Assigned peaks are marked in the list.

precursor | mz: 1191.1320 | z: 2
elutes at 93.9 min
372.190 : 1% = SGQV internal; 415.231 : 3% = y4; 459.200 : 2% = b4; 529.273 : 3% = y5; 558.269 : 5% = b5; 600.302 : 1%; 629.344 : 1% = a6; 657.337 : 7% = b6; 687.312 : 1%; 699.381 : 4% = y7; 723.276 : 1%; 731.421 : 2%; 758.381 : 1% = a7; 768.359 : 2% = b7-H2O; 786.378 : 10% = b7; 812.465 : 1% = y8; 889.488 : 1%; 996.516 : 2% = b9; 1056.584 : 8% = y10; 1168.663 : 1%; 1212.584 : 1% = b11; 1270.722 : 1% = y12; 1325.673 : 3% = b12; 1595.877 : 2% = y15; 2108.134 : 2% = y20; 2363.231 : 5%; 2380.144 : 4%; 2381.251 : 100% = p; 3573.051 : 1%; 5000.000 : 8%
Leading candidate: WSGQVVEPIDTLPFLGLNPGNK (65%); else WSGQVVEPLDTLPFLGLNPGNK (35%)
These differ only by I and L, which have the same mass.
Observed mass: 2380.249 Da

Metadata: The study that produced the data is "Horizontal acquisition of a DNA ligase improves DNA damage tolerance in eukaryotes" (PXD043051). The biological source of the sample is Adineta vaga. Sample conditions: material: whole animal soluble protein extract. The digest was prepared with trypsin. MS instrument: timsTOF Pro.